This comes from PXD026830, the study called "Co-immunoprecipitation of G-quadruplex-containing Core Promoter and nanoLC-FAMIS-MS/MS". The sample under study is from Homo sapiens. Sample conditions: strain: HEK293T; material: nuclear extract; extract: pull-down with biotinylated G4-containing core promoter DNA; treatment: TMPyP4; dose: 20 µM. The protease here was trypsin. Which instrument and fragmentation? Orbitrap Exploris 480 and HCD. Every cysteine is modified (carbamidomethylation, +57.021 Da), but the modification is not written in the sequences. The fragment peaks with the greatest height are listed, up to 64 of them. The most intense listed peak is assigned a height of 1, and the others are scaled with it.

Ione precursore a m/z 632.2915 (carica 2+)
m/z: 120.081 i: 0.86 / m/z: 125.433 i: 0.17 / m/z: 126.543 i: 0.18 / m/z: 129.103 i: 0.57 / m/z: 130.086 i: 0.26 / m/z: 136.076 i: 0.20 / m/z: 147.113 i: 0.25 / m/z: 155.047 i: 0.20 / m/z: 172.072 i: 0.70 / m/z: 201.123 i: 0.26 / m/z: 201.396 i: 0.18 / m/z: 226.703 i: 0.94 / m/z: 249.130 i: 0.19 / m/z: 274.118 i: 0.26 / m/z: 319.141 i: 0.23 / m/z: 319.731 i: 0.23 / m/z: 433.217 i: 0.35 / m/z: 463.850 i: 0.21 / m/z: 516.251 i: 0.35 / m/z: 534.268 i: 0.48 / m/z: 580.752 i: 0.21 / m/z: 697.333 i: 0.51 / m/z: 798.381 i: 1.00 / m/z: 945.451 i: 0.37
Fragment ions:
798.381	y8
120.081	immonium F
172.072	b2
697.333	y7
534.268	y6
945.451	y9
516.251	y6-H2O
433.217	y5
319.141	b3
136.076	immonium Y
155.047	b2-NH3
Proposed peptide: GNFFTYTGSGGR
Reliability: firm, 99%
PTMs: none
Molecular formula: C56H78N16O18
Mass error: +0.4 ppm
Intensity explained: 57%
Taxon: Homo sapiens
Precursor neutral mass: 1262.568 Da
Termini: one end was not made by the enzyme